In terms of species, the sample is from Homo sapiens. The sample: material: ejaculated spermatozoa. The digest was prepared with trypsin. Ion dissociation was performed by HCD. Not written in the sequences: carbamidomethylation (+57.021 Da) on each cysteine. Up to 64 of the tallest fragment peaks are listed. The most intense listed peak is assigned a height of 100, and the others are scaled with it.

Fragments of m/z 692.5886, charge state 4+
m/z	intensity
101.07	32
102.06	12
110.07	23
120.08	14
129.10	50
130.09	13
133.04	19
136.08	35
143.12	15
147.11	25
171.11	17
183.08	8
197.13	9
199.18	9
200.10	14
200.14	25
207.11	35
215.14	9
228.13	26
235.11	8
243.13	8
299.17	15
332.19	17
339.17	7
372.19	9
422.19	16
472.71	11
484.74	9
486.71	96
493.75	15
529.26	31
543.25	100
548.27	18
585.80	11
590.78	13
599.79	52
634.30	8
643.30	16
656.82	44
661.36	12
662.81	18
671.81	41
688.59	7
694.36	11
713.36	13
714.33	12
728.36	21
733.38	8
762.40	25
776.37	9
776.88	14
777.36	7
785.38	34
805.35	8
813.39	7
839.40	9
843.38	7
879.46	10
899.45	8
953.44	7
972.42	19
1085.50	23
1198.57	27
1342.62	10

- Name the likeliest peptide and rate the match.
  - AYGERHEELINLGSPDSHTISEGQK | 99%

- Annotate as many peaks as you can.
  [(101.07, "immonium Q"), (102.06, "immonium E"), (110.07, "immonium H"), (129.10, "y1-H2O"), (130.09, "y1-NH3"), (136.08, "immonium Y"), (143.12, "int LG-CO"), (147.11, "y1"), (171.11, "int LG"), (197.13, "int TI-H2O"), (200.14, "int IN-CO"), (207.11, "a2"), (215.14, "int TI"), (228.13, "int IN"), (235.11, "b2"), (243.13, "int EL"), (332.19, "y3"), (372.19, "int NLGS"), (422.19, "b7 2+"), (484.74, "y9-H2O 2+"), (486.71, "b8 2+"), (493.75, "y9 2+"), (543.25, "b9 2+"), (548.27, "y5"), (590.78, "b10-H2O 2+"), (599.79, "b10 2+"), (634.30, "y12-H2O 2+"), (643.30, "y12 2+"), (656.82, "b11 2+"), (662.81, "y13-H2O 2+"), (671.81, "y13 2+"), (713.36, "b12 2+"), (714.33, "b6"), (728.36, "y14 2+"), (762.40, "y7"), (776.37, "b14-H2O 2+"), (776.88, "b14-NH3 2+"), (785.38, "b14 2+"), (843.38, "b7"), (899.45, "y8"), (972.42, "b8"), (1085.50, "b9"), (1198.57, "b10"), (1342.62, "y13")]